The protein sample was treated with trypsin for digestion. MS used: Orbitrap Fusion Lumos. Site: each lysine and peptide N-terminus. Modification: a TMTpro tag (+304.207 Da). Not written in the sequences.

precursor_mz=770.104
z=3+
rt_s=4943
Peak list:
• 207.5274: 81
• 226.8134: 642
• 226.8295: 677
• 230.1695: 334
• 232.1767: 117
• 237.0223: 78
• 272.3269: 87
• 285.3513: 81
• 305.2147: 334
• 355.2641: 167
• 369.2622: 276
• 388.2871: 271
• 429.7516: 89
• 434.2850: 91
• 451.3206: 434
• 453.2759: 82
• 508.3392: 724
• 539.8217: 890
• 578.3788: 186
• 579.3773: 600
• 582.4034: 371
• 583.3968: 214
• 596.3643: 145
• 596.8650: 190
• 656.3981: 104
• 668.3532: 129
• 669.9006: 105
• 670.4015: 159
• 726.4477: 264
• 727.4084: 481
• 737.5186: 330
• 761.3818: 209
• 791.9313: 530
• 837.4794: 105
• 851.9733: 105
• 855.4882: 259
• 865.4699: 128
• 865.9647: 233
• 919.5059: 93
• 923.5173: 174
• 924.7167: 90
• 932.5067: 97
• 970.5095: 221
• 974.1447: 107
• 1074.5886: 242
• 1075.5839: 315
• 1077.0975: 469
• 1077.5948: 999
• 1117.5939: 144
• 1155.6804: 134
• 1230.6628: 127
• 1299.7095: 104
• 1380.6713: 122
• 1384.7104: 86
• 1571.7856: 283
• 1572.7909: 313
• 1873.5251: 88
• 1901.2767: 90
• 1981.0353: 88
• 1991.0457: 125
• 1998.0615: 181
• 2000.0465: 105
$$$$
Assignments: 451.3206 is y1 +K, 508.3392 is y2 +G, 579.3773 is y3 +A, 726.4477 is y4 +F, 855.4882 is y5 +E, 970.5095 is y6 +D, 1117.5939 is y7 +F, 1230.6628 is y8 +L, 1571.7856 is y11 +PQ(+0.98)D, 737.5186 is b1 +K, 369.2622 is b1 2+, 539.8217 is b4 2+ +PQ(+0.98)D, 596.3643 is b5 2+ +L, 669.9006 is b6 2+ +F, 727.4084 is b7 2+ +D, 791.9313 is b8 2+ +E, 865.4699 is b9 2+ +F, 434.2850 is y1-NH3, 837.4794 is y5-H2O, 305.2147 is cleaved tag, 596.8650 is b5 2+ 13C, 670.4015 is b6 2+ 13C, 865.9647 is b9 2+ 13C, 1572.7909 is y11 13C
Proposed peptide: KPQ(+0.98)DLFDEFAGK (0.95)
Mods: deamidation on Q3 | Formula: C88[13C]21H169N17[15N]6O30 | Bond coverage: 9 of 11 | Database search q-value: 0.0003 | Neutral mass: 2307.290 Da | Order not shown by the fragments: P2-D4